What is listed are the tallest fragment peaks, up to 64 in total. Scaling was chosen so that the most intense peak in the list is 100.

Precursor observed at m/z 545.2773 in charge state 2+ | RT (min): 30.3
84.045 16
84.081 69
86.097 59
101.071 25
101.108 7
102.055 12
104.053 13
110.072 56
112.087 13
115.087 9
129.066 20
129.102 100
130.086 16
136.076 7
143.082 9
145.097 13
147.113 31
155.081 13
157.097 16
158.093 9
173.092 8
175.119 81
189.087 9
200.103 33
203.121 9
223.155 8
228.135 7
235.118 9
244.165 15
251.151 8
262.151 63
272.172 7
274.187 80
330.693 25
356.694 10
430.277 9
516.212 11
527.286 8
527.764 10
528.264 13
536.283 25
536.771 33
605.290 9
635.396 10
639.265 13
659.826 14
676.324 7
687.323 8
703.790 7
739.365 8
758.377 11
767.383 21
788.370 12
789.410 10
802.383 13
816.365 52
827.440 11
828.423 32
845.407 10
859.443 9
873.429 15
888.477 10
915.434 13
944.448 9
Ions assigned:
mz,ion
175.119,y1
274.187,y2
129.066,b2
200.103,b3
687.323,b7
816.365,b8
915.434,b9
158.093,y1-NH3
802.383,y6-NH3
873.429,y7-NH3
101.071,a2
788.370,a8
84.045,E-H2O immonium
102.055,E immonium
104.053,M immonium
112.087,R-NH3 immonium
Candidate: GAAAMREEVR
Match probability: 99%
Modified residues: none | Elemental formula: C43H76N16O15S | Monoisotopic mass: 1088.5397 Da | Error: +0.3 ppm | Organism: Homo sapiens

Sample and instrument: Species listed for the study: Homo sapiens and Mus musculus. The enzyme used for digestion was trypsin. The mass spectrometer was Q Exactive.